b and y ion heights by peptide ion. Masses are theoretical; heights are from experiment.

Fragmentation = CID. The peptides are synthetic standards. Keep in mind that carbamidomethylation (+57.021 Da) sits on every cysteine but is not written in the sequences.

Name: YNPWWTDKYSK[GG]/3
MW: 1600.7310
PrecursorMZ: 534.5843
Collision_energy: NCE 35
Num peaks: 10
261.156 5 y1
278.114 14 b2
348.188 1 y2
428.214 1 y6^2
511.251 1 y3
521.254 1 y7^2
614.293 2 y8^2
662.820 100 y9^2
719.841 2 y10^2
1041.500 1 y7

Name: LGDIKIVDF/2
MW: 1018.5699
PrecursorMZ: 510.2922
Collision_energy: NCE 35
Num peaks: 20
166.086 31 y1
171.113 7 b2
264.163 2 b5^2
281.113 60 y2
286.140 20 b3
370.239 4 b7^2
380.182 7 y3
399.224 13 b4
425.239 2 y7^2
427.753 37 b8^2
453.750 3 y8^2
493.266 12 y4
527.319 3 b5
621.361 31 y5
640.403 16 b6
734.445 17 y6
739.471 100 b7
849.472 29 y7
854.498 77 b8
906.493 17 y8

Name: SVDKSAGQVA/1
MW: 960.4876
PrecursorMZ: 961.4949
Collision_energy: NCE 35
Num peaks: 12
302.135 3 b3
317.182 2 y3
430.230 2 b4
517.262 6 b5
532.273 3 y6
588.299 10 b6
645.320 4 b7
660.367 12 y7
773.379 31 b8
775.394 14 y8
872.447 100 b9
874.463 2 y9

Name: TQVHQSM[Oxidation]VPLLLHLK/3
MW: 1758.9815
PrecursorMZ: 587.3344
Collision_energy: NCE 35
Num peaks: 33
199.132 2 y3^2
230.114 9 b2
233.624 2 b4^2
260.197 8 y2
312.216 1 y5^2
329.182 2 b3
341.169 4 b6^2
368.758 3 y6^2
397.256 13 y3
414.687 40 b7^2
417.284 87 y7^2
464.221 18 b8^2
466.241 10 b4
510.340 16 y4
512.748 18 b9^2
540.336 4 y9^2
569.290 65 b10^2
594.299 3 b5
623.424 18 y5
625.832 7 b11^2
647.881 8 y11^2
681.331 3 b6
682.374 4 b12^2
716.411 13 y12^2
736.508 17 y6
750.903 13 b13^2
765.945 30 y13^2
807.445 17 b14^2
828.367 26 b7
829.974 5 y14^2
833.561 100 y7
927.435 46 b8
932.629 3 y8

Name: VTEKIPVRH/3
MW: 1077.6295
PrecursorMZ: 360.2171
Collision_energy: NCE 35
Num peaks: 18
156.077 6 y1
201.123 14 b2
254.653 46 y4^2
286.176 5 b5^2
311.195 4 y5^2
312.178 8 y2
330.166 6 b3
334.703 4 b6^2
375.243 9 y6^2
384.237 2 b7^2
411.246 5 y3
439.764 91 y7^2
458.261 22 b4
462.287 19 b8^2
490.288 100 y8^2
508.299 39 y4
571.345 11 b5
621.383 4 y5

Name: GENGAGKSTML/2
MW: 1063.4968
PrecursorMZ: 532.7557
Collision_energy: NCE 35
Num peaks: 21
187.071 5 b2
263.142 20 y2
301.114 5 b3
354.191 2 y7^2
358.136 8 b4
382.702 5 y8^2
401.688 12 b9^2
429.173 52 b5
439.724 25 y9^2
451.222 18 y4
467.208 100 b10^2
486.194 12 b6
504.245 15 y10^2
579.317 8 y5
614.289 12 b7
636.339 50 y6
707.376 5 y7
764.397 20 y8
802.369 20 b9
878.440 10 y9
933.409 43 b10

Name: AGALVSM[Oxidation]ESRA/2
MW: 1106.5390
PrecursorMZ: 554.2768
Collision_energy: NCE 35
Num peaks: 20
200.103 7 b3
246.156 5 y2
313.187 21 b4
333.188 5 y3
348.653 1 y6^2
398.187 2 y7^2
412.255 36 b5
454.729 12 y8^2
462.231 10 y4
490.247 12 y9^2
499.287 6 b6
509.753 9 b10^2
518.758 14 y10^2
609.266 12 y5
646.323 3 b7
696.298 100 y6
775.365 4 b8
795.367 52 y7
862.398 6 b9
908.451 5 y8

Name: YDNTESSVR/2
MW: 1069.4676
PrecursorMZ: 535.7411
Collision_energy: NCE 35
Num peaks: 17
175.119 6 y1
274.187 8 y2
279.098 42 b2
361.219 19 y3
393.140 13 b3
396.696 9 y7^2
448.251 83 y4
454.209 3 y8^2
494.188 23 b4
577.294 62 y5
623.231 24 b5
678.342 42 y6
710.263 4 b6
792.385 100 y7
797.295 1 b7
896.363 5 b8
907.412 15 y8

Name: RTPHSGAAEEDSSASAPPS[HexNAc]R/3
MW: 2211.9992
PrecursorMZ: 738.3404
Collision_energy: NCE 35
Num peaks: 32
330.172 5 y4^2
354.183 1 b7^2
389.701 2 b8^2
454.223 1 b9^2
492.268 2 b4
518.744 4 b10^2
562.283 2 y3
576.257 9 b11^2
619.773 9 b12^2
636.321 55 b6
653.792 8 y11^2
659.336 100 y4
663.289 20 b13^2
698.808 39 b14^2
707.358 6 b7
718.313 1 y12^2
730.373 15 y5
742.324 2 b15^2
777.843 79 b16^2
778.395 67 b8
817.405 19 y6
817.861 6 y15^2
826.369 4 b17^2
861.377 1 y16^2
888.442 7 y7
907.438 3 b9
975.474 3 y8
978.432 3 y18^2
1062.506 2 y9
1151.508 3 b11
1177.533 1 y10
1554.678 1 b16